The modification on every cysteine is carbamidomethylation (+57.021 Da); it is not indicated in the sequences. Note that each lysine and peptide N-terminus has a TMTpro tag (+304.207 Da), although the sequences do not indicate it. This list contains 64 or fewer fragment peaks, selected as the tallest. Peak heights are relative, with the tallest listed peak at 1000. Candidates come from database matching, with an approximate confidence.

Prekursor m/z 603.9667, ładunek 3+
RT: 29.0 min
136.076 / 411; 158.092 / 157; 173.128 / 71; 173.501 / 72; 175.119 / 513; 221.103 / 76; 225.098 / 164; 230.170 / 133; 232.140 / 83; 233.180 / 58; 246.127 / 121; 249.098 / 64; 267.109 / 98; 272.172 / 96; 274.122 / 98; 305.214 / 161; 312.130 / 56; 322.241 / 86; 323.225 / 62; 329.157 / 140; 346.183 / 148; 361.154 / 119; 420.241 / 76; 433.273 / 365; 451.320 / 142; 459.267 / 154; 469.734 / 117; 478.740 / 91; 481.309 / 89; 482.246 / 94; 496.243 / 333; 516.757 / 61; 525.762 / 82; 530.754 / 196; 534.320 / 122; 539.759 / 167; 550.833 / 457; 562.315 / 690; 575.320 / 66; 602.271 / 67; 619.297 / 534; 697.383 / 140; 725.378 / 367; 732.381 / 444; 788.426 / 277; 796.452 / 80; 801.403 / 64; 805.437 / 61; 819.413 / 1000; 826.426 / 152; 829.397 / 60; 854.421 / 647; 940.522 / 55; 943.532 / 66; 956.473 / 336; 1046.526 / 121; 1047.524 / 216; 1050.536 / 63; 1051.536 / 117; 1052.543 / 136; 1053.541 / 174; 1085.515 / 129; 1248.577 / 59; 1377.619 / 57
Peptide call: QEYEHSICINGR
Confidence: 99%
Precursor mass error: -1.0 ppm; Order not shown by the fragments: none
Peak assignments: Y immonium (136.076) | y1-NH3+ (158.092) | y1+ (175.119) | int. HS (225.098) | y2+ (232.140) | int. IC-CO (246.127) | int. EH-H2O (249.098) | int. EH (267.109) | int. IC (274.122) | intact tag (305.214) | y3-NH3+ (329.157) | y3+ (346.183) | int. SIC (361.154) | b1+ (433.273) | y4+ (459.267) | y8-H2O++ (469.734) | y8++ (478.740) | b5++ (496.243) | b6-H2O++ (530.754) | a2+ (534.320) | b6++ (539.759) | b2+ (562.315) | y5-NH3+ (602.271) | y5+ (619.297) | a3+ (697.383) | b3+ (725.378) | y6+ (732.381) | y7-H2O+ (801.403) | y7+ (819.413) | a4+ (826.426) | b4+ (854.421) | y8+ (956.473) | y9+ (1085.515) | y10+ (1248.577) | y11+ (1377.619)

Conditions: Organism of origin: Rattus norvegicus. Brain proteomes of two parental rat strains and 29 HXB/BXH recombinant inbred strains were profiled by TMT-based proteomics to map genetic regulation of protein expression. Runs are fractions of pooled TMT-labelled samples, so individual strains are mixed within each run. Cleaved with trypsin. Measured on Orbitrap Fusion (HCD).